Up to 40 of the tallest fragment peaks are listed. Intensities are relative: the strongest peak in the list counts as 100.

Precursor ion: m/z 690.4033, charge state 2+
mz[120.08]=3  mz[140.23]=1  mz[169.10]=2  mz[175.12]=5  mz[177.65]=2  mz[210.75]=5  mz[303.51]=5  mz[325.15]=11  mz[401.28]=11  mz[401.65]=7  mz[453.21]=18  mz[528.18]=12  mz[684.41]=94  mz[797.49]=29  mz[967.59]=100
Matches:
  QAAAAGLLPADLLR	90%
Modifications: none | Elemental formula: C61H106N18O18 | Share of listed intensity explained: 88% | Bonds covered: 5 of 13 | Source protein: SAP domain-containing protein (CHLRE_15g635650v5, A0A0M5MUP5) | Protein's organism: Chlamydomonas reinhardtii | Order not fixed by the main ion series: Q1-A5, G6-L7, P9-D11
Fragment annotation:
mz[120.08]=3 [?]  mz[140.23]=1 [?]  mz[169.10]=2 [internal-PA]  mz[175.12]=5 [y(1)]  mz[177.65]=2 [?]  mz[210.75]=5 [?]  mz[303.51]=5 [?]  mz[325.15]=11 [b(4)-NH3]  mz[401.28]=11 [y(3)]  mz[401.65]=7 [?]  mz[453.21]=18 [b(6)-NH3]  mz[528.18]=12 [?]  mz[684.41]=94 [y(6)]  mz[797.49]=29 [y(7)]  mz[967.59]=100 [y(9)]

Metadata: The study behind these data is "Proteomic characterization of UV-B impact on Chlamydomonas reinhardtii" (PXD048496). Sample source (organism): Chlamydomonas reinhardtii. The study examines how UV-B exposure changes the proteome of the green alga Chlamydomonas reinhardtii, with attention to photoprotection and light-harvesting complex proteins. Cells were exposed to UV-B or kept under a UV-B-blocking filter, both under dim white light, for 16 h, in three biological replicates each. Sample details: material: cells, membrane-enriched pellet; treatment: control (UV-B blocked); time: 16 h; medium: High Salt Medium. Proteins were digested with trypsin. Analysis was carried out on Q Exactive HF.